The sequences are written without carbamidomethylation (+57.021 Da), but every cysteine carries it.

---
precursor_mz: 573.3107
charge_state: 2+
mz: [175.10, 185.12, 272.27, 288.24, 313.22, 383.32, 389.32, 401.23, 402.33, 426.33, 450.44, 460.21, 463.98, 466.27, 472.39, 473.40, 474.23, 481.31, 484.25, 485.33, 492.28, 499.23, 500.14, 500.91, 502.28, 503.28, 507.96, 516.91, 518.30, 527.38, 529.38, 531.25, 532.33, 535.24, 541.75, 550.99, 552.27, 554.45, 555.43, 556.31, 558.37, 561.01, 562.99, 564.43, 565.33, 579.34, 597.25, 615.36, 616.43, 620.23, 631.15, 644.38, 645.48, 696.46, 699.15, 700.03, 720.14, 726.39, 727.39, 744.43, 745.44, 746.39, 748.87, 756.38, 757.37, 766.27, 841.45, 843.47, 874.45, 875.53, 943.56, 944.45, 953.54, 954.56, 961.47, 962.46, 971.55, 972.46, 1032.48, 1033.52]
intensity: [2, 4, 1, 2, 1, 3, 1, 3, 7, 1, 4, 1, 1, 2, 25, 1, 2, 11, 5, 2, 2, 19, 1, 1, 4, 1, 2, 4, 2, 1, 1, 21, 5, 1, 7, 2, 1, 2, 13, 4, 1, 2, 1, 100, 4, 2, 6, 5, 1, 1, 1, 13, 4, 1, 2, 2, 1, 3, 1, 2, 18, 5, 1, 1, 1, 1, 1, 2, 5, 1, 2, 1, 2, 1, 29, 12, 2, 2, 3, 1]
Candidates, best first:
* IASETIENIR (99%)
Mods: none | Elemental formula: C48H84N14O18 | Monoisotopic mass: 1144.6088 Da | Precursor error: -1.7 ppm | Backbone bonds with an ion: 8 of 9 | Order not fixed by the main ion series: I9-R10
Assignments:
ion	m/z
y2 +IR	288.24
y3 +N	402.33
y4 +E	531.25
y5 +I	644.38
y6 +T	745.44
y7 +E	874.45
y8 +S	961.47
y8^2+	481.31
y9 +A	1032.48
y9^2+	516.91
b2 +IA	185.12
b4 +SE	401.23
b5 +T	502.28
b6 +I	615.36
b7 +E	744.43
y8-H2O^2+	472.39
b4-H2O	383.32
b5-H2O	484.25
b6-H2O	597.25
b7-H2O	726.39
parent-H2O^2+	564.43
b5-H2O M+1	485.33
b5 M+1	503.28
y4 M+1	532.33
b6 M+1	616.43
y5 M+1	645.48
y6 M+1	746.39
y7 M+1	875.53
y8 M+1	962.46
y9 M+1	1033.52

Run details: Source organism: Magallana gigas. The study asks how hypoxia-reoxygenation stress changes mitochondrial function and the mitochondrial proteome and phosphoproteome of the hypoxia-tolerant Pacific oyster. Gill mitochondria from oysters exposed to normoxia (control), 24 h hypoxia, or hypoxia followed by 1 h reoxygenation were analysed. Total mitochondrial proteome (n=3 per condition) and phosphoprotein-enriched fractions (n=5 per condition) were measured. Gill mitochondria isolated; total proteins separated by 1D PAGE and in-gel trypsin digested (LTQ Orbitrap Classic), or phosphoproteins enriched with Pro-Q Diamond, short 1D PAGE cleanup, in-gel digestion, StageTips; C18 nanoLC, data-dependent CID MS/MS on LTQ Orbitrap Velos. The sample: material: gill mitochondria; extract: phosphoprotein-enriched mitochondrial proteins. Enzyme used for proteolysis: trypsin. The fragment scans are low resolution (about ±0.5 m/z).